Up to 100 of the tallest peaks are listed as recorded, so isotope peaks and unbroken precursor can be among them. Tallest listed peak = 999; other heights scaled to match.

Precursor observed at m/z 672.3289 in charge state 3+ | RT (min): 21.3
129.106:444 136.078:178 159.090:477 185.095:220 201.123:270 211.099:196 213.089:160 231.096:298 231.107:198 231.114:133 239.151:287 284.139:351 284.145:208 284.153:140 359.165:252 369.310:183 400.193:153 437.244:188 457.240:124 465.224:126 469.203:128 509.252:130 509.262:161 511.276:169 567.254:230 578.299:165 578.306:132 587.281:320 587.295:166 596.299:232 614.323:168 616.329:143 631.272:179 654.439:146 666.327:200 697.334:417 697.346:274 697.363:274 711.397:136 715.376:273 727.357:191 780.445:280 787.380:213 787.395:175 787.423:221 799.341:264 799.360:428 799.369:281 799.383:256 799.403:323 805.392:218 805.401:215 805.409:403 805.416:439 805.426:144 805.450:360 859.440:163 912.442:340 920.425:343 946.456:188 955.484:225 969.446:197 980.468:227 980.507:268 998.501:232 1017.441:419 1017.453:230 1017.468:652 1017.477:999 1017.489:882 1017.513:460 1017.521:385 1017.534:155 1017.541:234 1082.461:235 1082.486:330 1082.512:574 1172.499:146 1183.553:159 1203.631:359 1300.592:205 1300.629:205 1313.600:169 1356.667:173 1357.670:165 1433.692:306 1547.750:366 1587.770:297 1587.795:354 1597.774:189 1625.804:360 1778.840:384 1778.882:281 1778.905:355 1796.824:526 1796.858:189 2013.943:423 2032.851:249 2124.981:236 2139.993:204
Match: EADGKITPWPDSRDLDLS (0.90)
PTMs: none | Formula: C87H135N23O32 | Monoisotopic mass: 2013.9643 Da | Bonds covered: 8 of 17
Interpreted peaks: y7 805.409; y8 920.425; y9 1017.489; y9(2+) 509.252; y11 1300.629; b6 614.323; b7 715.376; b9 998.501; b13(2+) 727.357; b16 1796.858; b17(2+) 955.484; y2-18 201.123; y7-18 787.395; y14-17 1625.804; b6-18 596.299; b7-18 697.346; b9-18 980.468; b16-18 1778.840; b17-18(2+) 946.456; parent-18(3+) 666.327; imm(W) 159.090

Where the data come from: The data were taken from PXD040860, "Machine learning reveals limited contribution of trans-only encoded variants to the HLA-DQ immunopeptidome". Sample: Homo sapiens. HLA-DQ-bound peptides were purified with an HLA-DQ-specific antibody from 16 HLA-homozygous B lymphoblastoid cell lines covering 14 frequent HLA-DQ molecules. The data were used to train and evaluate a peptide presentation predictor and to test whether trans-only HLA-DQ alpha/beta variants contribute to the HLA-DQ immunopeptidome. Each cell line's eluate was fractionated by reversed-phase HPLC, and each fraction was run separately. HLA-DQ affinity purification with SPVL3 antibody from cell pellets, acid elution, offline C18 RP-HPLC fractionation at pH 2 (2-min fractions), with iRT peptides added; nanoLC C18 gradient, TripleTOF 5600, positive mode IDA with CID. Conditions of this sample: run type: fraction series; strain: IHW09004; material: HLA-homozygous B lymphoblastoid cells; medium: RPMI with 15% fetal bovine serum and sodium pyruvate; extract: HLA-DQ-bound peptides (SPVL3 antibody affinity eluate); fraction: RP-HPLC fraction 22. No digest: the peptides were measured without adding a protease. The data come from TripleTOF 5600.